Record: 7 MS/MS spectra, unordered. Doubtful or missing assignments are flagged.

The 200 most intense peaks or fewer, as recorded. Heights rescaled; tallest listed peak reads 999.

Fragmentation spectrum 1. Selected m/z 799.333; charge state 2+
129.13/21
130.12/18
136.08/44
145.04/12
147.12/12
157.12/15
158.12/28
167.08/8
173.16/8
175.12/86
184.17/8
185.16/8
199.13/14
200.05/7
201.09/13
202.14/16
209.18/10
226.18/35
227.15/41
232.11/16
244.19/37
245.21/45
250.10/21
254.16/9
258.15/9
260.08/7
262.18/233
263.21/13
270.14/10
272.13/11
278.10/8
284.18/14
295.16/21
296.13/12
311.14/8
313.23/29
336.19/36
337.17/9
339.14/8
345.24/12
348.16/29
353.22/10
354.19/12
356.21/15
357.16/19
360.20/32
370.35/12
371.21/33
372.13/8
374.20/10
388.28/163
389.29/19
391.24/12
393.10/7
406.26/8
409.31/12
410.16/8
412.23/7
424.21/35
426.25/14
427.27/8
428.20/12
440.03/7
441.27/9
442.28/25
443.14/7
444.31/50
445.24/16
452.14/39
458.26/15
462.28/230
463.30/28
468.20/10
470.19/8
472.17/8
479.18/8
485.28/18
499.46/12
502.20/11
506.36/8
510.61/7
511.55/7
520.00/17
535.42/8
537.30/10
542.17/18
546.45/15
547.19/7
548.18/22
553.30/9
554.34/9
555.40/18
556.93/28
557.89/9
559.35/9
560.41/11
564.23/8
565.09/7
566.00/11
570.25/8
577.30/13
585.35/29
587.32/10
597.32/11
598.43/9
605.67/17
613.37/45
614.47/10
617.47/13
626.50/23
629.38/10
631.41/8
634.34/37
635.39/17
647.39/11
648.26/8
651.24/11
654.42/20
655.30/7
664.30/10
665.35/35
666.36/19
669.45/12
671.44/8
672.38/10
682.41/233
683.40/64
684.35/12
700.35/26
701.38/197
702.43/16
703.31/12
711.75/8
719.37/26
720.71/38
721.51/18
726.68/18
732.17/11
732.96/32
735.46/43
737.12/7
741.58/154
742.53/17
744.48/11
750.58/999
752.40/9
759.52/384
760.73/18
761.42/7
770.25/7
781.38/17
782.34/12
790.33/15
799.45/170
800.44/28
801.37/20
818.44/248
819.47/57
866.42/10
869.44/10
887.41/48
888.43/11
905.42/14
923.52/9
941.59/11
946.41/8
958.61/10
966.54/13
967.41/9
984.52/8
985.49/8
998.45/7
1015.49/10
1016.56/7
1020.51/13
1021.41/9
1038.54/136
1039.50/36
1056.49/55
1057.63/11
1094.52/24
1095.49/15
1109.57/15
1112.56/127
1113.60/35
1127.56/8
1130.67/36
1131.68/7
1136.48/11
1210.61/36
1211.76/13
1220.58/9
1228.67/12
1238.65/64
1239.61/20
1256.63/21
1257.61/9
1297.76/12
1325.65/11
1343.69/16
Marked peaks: 175.12 is y1 | 262.18 is y2 | 462.28 is y4 | 634.34 is y6 | 818.44 is y8 | 1210.61 is y11 | 388.28 is b4 | 613.37 is b6 | 158.12 is y1-NH3 | 244.19 is y2-H2O | 245.21 is y2-NH3 | 887.41 is y9-H3PO4 | 1112.56 is y11-H3PO4 | 556.93 is y11-H3PO4++ | 371.21 is b4-NH3 | 682.41 is b7-H3PO4 | 1038.54 is b11-H3PO4 | 1238.65 is b13-H3PO4 | 360.20 is a4 | 585.35 is a6 | 750.58 is precursor-H3PO4++ | 372.13 is b4-NH3 13C | 389.29 is b4 13C | 463.30 is y4 13C | 614.47 is b6 13C | 635.39 is y6 13C | 683.40 is b7-H3PO4 13C | 819.47 is y8 13C | 888.43 is y9-H3PO4 13C | 1039.50 is b11-H3PO4 13C | 1211.76 is y11 13C | 1239.61 is b13-H3PO4 13C
Rank 1: SGSRPQS(+79.97)PSGDAESR (prob. 0.95)
Bonds covered: 7 of 14; Protein: Kelch repeat and BTB domain-containing protein 11 (Kbtbd11, Q8BNW9); Neutral mass: 1596.651 Da

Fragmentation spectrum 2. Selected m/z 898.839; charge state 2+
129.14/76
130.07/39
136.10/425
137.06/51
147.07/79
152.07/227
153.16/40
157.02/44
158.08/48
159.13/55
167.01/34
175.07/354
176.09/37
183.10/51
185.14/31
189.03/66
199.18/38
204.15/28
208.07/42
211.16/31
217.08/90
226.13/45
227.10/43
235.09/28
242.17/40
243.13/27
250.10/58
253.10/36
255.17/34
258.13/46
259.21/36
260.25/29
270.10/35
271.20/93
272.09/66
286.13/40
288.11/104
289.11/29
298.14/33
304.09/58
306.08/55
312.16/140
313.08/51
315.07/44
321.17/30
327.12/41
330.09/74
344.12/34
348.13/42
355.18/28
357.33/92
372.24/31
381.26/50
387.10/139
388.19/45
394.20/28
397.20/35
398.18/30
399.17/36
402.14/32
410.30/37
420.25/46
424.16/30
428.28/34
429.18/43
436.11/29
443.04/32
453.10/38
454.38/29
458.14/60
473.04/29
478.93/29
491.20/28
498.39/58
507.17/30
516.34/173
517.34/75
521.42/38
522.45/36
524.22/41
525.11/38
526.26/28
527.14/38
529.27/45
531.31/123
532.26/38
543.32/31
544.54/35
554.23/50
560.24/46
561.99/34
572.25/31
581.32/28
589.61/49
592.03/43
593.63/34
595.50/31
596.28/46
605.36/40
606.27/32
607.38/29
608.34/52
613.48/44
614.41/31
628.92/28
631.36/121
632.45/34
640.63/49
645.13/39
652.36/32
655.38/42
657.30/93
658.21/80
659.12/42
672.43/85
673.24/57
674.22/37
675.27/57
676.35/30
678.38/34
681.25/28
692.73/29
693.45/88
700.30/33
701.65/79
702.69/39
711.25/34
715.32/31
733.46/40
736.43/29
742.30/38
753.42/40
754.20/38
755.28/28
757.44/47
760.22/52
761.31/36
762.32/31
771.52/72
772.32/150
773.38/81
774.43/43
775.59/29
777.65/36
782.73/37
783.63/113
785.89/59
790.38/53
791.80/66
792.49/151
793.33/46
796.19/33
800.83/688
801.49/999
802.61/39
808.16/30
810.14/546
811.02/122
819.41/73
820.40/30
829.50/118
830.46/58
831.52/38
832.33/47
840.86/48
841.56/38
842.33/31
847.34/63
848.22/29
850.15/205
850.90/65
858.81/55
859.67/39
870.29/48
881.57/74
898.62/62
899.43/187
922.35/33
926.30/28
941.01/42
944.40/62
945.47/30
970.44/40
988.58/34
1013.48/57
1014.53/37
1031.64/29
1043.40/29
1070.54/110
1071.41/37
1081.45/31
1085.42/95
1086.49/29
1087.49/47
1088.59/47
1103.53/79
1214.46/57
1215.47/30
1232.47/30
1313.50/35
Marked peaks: 175.07 is y1 | 288.11 is y2 | 387.10 is y3 | 516.34 is y4 | 631.36 is y5 | 217.08 is b2 | 304.09 is b3 | 531.31 is b5 | 870.29 is b8 | 271.20 is y2-NH3 | 829.50 is y7-H3PO4 | 944.40 is y8-H3PO4 | 286.13 is b3-H2O | 357.33 is b4-H2O | 657.30 is b7-H3PO4 | 772.32 is b8-H3PO4 | 850.15 is precursor-H3PO4++ | 388.19 is y3 13C | 517.34 is y4 13C | 532.26 is b5 13C | 632.45 is y5 13C | 773.38 is b8-H3PO4 13C | 830.46 is y7-H3PO4 13C | 945.47 is y8-H3PO4 13C
Rank 1: SESARGS(+79.97)DS(+79.97)EDEVLR (prob. 0.90); alternatively SES(+79.97)ARGSDS(+79.97)EDEVLR (prob. 0.05)
These differ only in where the modification sits.
Bonds covered: 9 of 14; Protein: RNA polymerase-associated protein LEO1 (Leo1, Q5XJE5); Neutral mass: 1795.663 Da

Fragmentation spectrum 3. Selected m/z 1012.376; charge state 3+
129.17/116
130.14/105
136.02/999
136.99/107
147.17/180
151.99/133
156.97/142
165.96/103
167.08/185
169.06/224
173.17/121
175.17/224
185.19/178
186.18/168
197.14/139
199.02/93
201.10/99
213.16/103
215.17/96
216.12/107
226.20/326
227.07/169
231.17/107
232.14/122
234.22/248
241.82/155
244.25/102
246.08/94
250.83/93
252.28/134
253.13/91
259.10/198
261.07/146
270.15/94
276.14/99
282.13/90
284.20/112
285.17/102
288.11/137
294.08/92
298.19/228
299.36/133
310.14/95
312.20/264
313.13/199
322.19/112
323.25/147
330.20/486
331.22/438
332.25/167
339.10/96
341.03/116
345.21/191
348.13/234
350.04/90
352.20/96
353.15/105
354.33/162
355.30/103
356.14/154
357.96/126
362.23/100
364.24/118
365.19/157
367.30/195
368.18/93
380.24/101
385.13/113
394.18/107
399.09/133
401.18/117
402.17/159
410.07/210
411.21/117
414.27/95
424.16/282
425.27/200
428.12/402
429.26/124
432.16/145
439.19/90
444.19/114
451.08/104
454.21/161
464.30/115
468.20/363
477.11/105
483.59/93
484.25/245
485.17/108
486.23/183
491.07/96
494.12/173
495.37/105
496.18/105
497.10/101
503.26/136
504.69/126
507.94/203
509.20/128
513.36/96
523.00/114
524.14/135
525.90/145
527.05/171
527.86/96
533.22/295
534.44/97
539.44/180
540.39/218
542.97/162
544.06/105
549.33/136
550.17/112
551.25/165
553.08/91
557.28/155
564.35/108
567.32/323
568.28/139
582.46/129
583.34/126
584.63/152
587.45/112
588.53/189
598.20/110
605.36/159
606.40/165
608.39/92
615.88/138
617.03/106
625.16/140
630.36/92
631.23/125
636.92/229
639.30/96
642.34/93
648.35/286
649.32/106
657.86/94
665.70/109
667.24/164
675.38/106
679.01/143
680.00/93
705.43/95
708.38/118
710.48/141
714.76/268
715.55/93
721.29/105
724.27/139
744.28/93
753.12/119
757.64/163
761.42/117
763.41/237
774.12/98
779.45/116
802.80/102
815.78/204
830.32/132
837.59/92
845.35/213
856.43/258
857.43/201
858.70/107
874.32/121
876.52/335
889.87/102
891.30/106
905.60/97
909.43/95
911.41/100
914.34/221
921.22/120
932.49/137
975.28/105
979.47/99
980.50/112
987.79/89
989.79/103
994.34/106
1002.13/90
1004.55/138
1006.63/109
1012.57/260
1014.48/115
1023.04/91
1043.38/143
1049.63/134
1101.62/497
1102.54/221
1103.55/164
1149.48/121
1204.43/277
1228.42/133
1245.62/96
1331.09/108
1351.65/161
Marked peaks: no assignments
Rank 1: no confident match
Neutral mass: 3034.106 Da

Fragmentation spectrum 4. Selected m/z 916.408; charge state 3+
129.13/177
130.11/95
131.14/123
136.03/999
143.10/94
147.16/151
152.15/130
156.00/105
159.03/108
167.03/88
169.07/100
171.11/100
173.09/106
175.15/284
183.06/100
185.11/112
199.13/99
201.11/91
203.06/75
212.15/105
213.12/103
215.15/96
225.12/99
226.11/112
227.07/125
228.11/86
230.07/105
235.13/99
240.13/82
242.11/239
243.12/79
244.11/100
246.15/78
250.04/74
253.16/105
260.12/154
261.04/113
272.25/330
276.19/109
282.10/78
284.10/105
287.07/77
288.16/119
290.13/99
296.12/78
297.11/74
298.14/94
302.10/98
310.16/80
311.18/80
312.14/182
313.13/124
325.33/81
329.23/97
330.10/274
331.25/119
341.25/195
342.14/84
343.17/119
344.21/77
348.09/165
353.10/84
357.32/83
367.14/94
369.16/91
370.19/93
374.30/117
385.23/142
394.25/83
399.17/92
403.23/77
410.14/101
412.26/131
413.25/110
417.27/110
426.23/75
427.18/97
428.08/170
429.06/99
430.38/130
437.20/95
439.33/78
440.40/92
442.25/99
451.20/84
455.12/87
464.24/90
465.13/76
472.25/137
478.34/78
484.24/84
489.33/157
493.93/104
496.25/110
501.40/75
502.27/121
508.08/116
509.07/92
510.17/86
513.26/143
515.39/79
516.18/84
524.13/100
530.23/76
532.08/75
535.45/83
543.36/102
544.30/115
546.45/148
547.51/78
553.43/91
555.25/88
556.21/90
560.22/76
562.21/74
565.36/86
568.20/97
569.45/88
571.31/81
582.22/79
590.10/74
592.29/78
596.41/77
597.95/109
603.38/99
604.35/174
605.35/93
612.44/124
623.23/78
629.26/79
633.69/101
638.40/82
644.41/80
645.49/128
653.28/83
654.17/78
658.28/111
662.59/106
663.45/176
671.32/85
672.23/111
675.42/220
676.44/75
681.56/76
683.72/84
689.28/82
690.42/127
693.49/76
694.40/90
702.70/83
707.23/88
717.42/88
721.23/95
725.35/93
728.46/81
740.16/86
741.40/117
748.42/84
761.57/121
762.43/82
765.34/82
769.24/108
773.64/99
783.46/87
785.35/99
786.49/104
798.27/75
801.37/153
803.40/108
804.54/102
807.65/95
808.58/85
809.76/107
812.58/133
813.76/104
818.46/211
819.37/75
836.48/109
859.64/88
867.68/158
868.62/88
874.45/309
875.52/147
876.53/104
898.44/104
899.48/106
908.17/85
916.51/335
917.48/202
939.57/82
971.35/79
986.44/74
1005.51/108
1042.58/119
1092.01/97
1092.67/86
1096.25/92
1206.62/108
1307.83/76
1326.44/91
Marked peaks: 147.16 is y1 | 374.30 is y3 | 489.33 is y4 | 604.35 is y5 | 675.42 is y6 | 803.40 is y7 | 874.45 is y8 | 1005.51 is y9 | 1206.62 is y11 | 761.57 is y14++ | 242.11 is b2 | 343.17 is b3 | 543.36 is b5 | 272.25 is b5++ | 644.41 is b6 | 129.13 is y1-H2O | 225.12 is b2-NH3 | 412.26 is b4-H2O | 515.39 is a5 | 676.44 is y6 13C | 875.52 is y8 13C
Rank 1: IQTSLTS(+79.97)ASLGSADENSMAQADDNLK (prob. 0.25); alternatively IQTSLTSAS(+79.97)LGSADENSMAQADDNLK (prob. 0.25); alternatively IQTSLTSASLGS(+79.97)ADENSMAQADDNLK (prob. 0.20); alternatively IQTSLT(+79.97)SASLGSADENSMAQADDNLK (prob. 0.15)
These differ only in where the modification sits.
Protein: Tuberin (Tsc2, Q61037); Neutral mass: 2746.202 Da

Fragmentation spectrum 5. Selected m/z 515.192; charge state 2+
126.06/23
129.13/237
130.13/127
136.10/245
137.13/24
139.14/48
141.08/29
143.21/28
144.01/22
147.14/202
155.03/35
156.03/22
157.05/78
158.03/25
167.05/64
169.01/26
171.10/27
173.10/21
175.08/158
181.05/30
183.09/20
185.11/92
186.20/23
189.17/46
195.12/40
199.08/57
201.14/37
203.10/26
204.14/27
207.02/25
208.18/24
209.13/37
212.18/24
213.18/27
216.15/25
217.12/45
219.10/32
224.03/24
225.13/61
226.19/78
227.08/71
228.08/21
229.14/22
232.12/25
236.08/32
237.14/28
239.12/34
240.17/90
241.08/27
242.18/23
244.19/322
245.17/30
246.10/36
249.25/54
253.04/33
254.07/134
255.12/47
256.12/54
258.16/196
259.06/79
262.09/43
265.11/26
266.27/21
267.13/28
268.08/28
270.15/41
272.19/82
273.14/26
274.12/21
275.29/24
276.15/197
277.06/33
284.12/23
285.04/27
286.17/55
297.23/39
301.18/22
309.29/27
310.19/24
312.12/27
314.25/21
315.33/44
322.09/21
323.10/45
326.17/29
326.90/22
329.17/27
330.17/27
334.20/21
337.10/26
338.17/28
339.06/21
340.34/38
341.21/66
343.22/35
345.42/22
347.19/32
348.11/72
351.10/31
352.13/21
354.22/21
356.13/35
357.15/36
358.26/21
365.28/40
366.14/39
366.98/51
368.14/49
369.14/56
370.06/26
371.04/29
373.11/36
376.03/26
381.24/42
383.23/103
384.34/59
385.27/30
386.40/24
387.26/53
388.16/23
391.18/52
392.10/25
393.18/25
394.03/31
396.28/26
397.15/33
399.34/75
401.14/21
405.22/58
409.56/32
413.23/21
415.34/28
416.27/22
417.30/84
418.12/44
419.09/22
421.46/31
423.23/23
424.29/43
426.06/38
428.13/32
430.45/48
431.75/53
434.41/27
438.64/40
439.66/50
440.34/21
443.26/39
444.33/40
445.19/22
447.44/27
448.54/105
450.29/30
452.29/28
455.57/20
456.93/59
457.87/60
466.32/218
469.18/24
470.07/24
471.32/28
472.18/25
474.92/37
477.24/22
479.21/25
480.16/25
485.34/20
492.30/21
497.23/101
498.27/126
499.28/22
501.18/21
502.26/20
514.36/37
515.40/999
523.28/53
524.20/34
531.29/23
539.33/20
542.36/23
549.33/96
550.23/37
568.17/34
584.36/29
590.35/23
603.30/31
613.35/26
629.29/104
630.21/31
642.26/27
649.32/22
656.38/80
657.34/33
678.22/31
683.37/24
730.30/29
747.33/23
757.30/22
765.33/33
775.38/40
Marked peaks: 147.14 is y1 | 276.15 is y2 | 391.18 is y3 | 492.30 is y4 | 549.33 is y5 | 678.22 is y6 | 765.33 is y7 | 265.11 is b2 | 129.13 is y1-H2O | 531.29 is y5-H2O | 747.33 is y7-H2O | 167.05 is b2-H3PO4 | 254.07 is b3-H3PO4 | 440.34 is b5-H3PO4 | 383.23 is b4-H3PO4 or y7++ | 466.32 is precursor-H3PO4++ | 550.23 is y5 13C
Rank 1: S(+79.97)PSEGTDEK (prob. 0.98)
Bonds covered: 7 of 8; Protein: PH and SEC7 domain-containing protein 3 (Psd3, Q2PFD7); Neutral mass: 1028.369 Da

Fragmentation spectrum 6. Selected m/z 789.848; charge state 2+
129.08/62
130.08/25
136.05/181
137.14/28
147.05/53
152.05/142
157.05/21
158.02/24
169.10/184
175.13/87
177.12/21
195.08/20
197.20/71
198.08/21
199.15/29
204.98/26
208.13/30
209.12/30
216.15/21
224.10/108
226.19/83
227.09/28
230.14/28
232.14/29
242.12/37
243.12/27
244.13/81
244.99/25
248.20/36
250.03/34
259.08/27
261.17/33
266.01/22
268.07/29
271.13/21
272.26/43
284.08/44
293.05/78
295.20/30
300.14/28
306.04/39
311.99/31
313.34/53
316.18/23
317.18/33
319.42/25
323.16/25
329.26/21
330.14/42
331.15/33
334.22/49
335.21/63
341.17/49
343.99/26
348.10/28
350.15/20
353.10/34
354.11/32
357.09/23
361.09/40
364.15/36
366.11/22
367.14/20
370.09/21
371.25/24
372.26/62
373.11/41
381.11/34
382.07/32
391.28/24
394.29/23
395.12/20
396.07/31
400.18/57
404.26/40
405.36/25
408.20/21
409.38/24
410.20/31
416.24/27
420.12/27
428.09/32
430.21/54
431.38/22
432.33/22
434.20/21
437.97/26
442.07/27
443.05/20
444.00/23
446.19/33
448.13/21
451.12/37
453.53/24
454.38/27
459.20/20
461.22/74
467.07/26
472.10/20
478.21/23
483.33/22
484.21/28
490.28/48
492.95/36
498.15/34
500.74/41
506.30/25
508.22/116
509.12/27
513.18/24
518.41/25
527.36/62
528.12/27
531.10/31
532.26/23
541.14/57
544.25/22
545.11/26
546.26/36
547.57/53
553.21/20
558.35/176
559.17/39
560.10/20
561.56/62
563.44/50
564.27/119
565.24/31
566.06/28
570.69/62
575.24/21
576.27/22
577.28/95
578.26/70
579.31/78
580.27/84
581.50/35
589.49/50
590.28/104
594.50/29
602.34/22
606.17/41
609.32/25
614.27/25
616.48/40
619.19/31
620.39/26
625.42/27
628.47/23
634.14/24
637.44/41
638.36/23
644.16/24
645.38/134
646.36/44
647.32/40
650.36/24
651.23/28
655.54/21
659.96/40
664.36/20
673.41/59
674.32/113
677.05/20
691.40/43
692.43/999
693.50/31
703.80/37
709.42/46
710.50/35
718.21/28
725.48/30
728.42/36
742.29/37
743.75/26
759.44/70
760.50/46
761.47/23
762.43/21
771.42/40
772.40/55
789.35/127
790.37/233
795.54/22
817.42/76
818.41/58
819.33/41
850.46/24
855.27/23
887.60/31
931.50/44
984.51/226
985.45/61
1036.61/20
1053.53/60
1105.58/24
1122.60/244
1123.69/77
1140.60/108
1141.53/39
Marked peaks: 175.13 is y1 | 404.26 is y3 | 558.35 is y5 | 645.38 is y6 | 759.44 is y7 | 984.51 is y9 | 242.12 is b3 | 692.43 is b7 | 1053.53 is y10-H3PO4 | 1140.60 is y11-H3PO4 | 224.10 is b3-H2O | 323.16 is b4-H2O | 410.20 is b5-H2O | 577.28 is b6-H2O | 674.32 is b7-H2O | 559.17 is y5 13C | 646.36 is y6 13C | 693.50 is b7 13C | 985.45 is y9 13C | 1141.53 is y11-H3PO4 13C
Rank 1: GSPVSS(+79.97)PQNSPGTQR (prob. 0.90); alternatively GSPVS(+79.97)SPQNSPGTQR (prob. 0.05)
These differ only in where the modification sits.
Bonds covered: 8 of 14; Protein: E3 ubiquitin-protein ligase HECW2 (Hecw2, Q6I6G8); Neutral mass: 1577.681 Da

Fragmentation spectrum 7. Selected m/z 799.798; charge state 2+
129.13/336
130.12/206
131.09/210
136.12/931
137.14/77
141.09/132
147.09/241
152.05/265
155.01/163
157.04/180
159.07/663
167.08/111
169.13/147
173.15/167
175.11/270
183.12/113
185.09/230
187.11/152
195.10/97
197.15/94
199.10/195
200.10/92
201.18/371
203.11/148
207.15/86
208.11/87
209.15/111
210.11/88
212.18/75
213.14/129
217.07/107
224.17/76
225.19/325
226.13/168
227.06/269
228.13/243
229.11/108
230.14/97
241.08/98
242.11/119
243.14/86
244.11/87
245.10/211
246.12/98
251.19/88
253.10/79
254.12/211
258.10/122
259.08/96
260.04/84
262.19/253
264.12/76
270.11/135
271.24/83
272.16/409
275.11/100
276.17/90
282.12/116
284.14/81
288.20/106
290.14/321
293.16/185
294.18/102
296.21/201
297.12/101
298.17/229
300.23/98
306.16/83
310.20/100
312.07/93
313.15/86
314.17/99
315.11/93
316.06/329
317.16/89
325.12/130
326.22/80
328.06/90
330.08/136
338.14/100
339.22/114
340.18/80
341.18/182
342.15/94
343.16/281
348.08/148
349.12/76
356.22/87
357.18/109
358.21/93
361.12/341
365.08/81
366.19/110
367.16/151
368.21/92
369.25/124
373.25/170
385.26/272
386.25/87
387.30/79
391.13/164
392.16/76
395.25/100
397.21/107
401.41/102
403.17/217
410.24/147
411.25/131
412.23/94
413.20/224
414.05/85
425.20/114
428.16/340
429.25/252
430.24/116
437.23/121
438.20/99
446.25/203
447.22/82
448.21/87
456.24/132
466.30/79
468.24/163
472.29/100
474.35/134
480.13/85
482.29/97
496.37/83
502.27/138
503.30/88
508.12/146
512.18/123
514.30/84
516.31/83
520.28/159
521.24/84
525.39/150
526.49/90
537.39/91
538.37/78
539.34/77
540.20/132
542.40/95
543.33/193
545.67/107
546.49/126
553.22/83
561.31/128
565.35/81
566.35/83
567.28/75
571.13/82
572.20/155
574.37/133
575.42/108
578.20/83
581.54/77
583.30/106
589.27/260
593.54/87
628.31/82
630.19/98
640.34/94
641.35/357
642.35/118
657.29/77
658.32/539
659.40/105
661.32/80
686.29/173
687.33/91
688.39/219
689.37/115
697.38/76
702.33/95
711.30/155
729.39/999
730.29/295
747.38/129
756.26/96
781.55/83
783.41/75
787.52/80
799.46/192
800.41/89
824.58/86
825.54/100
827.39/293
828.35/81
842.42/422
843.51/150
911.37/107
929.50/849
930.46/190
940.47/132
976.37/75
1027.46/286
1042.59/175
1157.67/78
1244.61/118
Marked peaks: 147.09 is y1 | 262.19 is y2 | 391.13 is y3 | 520.28 is y4 | 159.07 is b2 | 361.12 is b4 | 474.35 is b5 | 641.35 is b6 | 129.13 is y1-H2O | 747.38 is y7-H3PO4 | 1027.46 is y9-H3PO4 | 141.09 is b2-H2O | 343.16 is b4-H2O | 456.24 is b5-H2O | 543.33 is b6-H3PO4 | 131.09 is a2 | 446.25 is a5 | 642.35 is b6 13C
Rank 1: ASSDLS(+79.97)IAS(+79.97)SEEDK (prob. 0.50); alternatively ASSDLS(+79.97)IASS(+79.97)EEDK (prob. 0.45)
These differ only in where the modification sits.
Protein: STE20-like serine/threonine-protein kinase (Slk, O54988); Neutral mass: 1597.581 Da

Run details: Taxon: Mus musculus. The experiment used Orbitrap Fusion Lumos as its mass spectrometer. Fragment m/z values are accurate only to about 0.5.